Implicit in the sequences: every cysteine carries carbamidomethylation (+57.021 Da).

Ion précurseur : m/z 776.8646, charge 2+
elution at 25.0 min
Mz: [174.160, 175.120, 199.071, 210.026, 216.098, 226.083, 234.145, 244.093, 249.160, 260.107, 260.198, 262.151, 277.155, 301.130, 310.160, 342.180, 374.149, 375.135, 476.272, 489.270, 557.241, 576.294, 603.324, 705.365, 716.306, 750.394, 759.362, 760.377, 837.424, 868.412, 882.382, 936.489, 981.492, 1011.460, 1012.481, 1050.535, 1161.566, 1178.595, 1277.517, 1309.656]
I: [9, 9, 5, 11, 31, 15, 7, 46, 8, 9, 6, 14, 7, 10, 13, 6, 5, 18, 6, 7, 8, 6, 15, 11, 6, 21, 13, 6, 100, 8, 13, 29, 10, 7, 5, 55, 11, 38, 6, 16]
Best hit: NEMQNVSFNNISR
Confidence: 99%
Close rivals: none
Modifications: none
Cleavages seen: 9 of 12
Neutral mass: 1551.715 Da
Stretches of unproven order: N1-E2, N9-I11
Peaks accounted for: 175.120 (y1); 216.098 (a2); 226.083 (b2-H2O); 244.093 (b2); 260.107 (MQ internal); 262.151 (y2); 342.180 (QNV internal); 374.149 (MQN internal); 375.135 (b3); 603.324 (y5); 716.306 (b6); 750.394 (y6); 837.424 (y7); 936.489 (y8); 1050.535 (y9); 1161.566 (y10-NH3); 1178.595 (y10)

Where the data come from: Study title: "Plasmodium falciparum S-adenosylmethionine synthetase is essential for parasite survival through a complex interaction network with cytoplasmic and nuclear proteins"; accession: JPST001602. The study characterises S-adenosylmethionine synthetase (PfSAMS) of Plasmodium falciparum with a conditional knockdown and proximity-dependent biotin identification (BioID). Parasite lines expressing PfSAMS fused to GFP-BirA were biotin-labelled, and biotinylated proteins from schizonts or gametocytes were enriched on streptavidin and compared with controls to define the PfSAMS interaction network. Sample conditions: organism: Plasmodium falciparum; strain: NF54; extract: streptavidin pull-down of biotinylated proteins; method: nanoLC-MS/MS Orbitrap Exploris 480 DDA positive mode. Protease for the digest: trypsin. Fragmentation was done with HCD.